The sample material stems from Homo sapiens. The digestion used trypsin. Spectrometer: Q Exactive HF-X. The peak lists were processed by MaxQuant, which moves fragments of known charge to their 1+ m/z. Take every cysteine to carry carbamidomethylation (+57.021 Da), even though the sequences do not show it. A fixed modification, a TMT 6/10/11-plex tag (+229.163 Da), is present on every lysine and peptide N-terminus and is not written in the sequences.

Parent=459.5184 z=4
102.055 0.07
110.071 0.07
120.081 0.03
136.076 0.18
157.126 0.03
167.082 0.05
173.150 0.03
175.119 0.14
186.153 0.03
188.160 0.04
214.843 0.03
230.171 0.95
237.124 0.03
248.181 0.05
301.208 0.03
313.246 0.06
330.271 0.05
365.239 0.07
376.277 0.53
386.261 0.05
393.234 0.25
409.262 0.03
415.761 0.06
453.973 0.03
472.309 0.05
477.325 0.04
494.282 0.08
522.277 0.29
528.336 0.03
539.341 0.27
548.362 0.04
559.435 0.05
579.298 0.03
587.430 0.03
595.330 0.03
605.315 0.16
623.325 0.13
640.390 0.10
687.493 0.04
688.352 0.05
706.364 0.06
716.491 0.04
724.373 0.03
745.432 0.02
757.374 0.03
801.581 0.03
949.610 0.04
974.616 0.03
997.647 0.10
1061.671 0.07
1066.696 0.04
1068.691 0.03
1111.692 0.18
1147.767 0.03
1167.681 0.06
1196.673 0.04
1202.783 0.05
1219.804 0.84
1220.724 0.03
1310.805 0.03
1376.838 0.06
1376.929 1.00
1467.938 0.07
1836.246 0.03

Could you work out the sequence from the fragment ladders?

Precursor at m/z 459.5184 and 4+, hence neutral mass 1834.044 Da.

y series, reading in from the C-terminus, initial value water plus a proton (19.018):
y1 376.277: +357.259 = K(+229.16)
y2 539.341: +163.064 = Y
y3 640.390: +101.049 = T
y4 997.647: +357.257 = K(+229.16)
y5 1111.692: +114.045 = N
Spacing between the final y ion and MH+: 723.36 = an unassigned stretch

Beginning at a proton (1.007), read the b ions from the N-terminus:
b1 393.234: +392.227 = Y with the terminal +229.16
b2 522.277: +129.043 = E
b3 623.325: +101.048 = T
b4 724.373: +101.048 = T

YETTNKTYK is the matched peptide, and its calculated mass is 1834.044 Da.

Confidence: 99%
Peak annotations:
imm. E 102.055
imm. Y 136.076
tag ion 230.171
a1 365.239
y1 376.277
b1 393.234
a2 494.282
b2 522.277
y2 539.341
a3 595.330
b3-H2O 605.315
b3 623.325
y3 640.390
b4-H2O 706.364
b4 724.373
y4 997.647
y5 1111.692